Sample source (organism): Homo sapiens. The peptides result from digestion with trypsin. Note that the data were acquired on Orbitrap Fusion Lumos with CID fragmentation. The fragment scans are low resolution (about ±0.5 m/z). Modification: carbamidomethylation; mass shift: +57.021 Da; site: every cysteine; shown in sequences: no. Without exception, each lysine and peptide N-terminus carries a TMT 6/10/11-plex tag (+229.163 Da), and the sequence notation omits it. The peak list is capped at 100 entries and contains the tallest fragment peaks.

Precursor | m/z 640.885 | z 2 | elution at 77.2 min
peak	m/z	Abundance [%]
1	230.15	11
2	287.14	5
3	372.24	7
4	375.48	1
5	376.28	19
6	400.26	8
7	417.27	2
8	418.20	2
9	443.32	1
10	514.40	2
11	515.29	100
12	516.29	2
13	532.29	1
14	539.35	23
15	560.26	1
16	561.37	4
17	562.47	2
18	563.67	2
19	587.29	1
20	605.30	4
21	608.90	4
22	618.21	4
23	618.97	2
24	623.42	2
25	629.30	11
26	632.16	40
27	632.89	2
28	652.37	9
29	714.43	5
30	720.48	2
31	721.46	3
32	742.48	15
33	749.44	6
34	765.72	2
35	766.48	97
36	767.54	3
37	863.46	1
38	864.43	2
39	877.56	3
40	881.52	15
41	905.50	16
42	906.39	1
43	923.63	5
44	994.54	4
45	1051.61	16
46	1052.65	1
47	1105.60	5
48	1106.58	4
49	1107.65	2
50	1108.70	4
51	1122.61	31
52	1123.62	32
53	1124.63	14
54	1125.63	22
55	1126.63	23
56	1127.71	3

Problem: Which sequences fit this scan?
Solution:
1) GLDNLYK, high, 99%

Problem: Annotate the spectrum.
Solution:
287.14 b1
372.24 a2
376.28 y1
400.26 b2
515.29 b3
516.29 b3 isotope
539.35 y2
629.30 b4
632.16 precursor-H2O++
652.37 y3
714.43 a5
742.48 b5
749.44 y4-NH3
766.48 y4
767.54 y4 isotope
863.46 y5-H2O
864.43 y5-NH3
877.56 a6
881.52 y5
905.50 b6
906.39 b6 isotope
994.54 y6

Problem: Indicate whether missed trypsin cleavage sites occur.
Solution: It has none.

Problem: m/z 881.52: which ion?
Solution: The peak at m/z 881.52 comes from y5, that is, the last 5 residues (DNLYK), charge 1+.

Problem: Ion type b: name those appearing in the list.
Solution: b1, b2, b3, b4, b5 and b6.

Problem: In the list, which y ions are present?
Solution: y1, y2, y3, y4, y5 and y6.